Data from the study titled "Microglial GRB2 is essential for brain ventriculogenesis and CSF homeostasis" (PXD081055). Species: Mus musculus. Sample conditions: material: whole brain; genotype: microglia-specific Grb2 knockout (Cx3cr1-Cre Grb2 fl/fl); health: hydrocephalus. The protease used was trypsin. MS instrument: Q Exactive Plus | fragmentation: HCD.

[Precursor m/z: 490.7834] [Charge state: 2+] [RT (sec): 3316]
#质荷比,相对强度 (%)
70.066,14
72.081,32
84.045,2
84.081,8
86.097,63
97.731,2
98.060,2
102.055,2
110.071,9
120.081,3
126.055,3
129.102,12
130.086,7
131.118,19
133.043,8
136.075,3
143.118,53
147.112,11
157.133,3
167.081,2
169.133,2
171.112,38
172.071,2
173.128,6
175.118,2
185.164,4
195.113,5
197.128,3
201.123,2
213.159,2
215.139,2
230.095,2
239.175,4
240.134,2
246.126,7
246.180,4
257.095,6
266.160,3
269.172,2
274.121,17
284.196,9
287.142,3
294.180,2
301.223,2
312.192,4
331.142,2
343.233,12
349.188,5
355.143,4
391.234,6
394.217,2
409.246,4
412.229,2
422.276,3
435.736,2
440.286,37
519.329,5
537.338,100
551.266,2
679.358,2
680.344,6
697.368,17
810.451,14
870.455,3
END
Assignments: {"immonium P": 70.07, "immonium V": 72.08, "immonium K-NH3": 84.08, "immonium L/I": 86.10, "y(1)-H2O": 129.10, "y(1)-NH3": 130.09, "immonium C(cam)": 133.04, "a(2)": 143.12, "y(1)": 147.11, "internal-PV-CO": 169.13, "b(2)": 171.11, "internal-VL-CO": 185.16, "internal-PP": 195.11, "internal-PV": 197.13, "internal-VL": 213.16, "internal-LC[Carbamidomethyl]-CO": 246.13, "y(2)": 246.18, "y(5)++": 269.17, "internal-LC[Carbamidomethyl]": 274.12, "b(3)": 284.20, "internal-PPV": 294.18, "y(3)": 343.23, "y(6)++": 349.19, "internal-C[Carbamidomethyl]PP": 355.14, "internal-PPPV": 391.23, "y(4)-H2O": 422.28, "y(4)": 440.29, "y(5)": 537.34, "y(6)-NH3": 680.34, "y(6)": 697.37, "y(7)": 810.45}
Peptide: AVLC[Carbamidomethyl]PPPVK, 0.99
Chemical formula: C45H77N11O11S
Theoretical neutral mass: 979.5525 Da
Precursor mass error: -0.2 ppm
Bond coverage: 7 of 8
Residues the ladder does not order: A1-V2